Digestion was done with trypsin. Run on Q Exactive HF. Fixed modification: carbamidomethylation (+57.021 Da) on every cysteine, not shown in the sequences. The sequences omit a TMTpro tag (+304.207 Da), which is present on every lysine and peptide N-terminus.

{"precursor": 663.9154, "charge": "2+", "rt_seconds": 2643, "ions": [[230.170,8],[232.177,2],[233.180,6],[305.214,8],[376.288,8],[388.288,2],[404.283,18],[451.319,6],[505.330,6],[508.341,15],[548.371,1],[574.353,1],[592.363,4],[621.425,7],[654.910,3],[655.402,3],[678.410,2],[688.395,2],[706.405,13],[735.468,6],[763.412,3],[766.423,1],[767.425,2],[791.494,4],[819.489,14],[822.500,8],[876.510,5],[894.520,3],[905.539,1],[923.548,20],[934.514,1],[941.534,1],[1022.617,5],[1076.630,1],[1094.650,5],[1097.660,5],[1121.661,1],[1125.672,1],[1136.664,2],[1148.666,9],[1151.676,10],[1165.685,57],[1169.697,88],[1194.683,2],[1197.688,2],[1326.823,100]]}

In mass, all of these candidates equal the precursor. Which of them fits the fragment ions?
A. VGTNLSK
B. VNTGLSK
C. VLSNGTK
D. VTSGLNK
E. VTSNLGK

VTSNLGK (E). Matches among the b and y ions: 4 for A, 4 for B, 4 for C, 8 for D and 12 for E.

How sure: 99%
Labelled peaks:
  305.21 whole tag
  376.29 a1
  404.28 b1
  451.32 y1
  505.33 b2
  508.34 y2
  574.35 b3-H2O
  592.36 b3
  621.43 y3
  654.91 parent-H2O 2+
  655.40 parent-NH3 2+
  678.41 a4
  688.40 b4-H2O
  706.41 b4
  735.47 y4
  791.49 a5
  819.49 b5
  822.50 y5
  876.51 b6
  905.54 y6-H2O
  923.55 y6
  1326.82 parent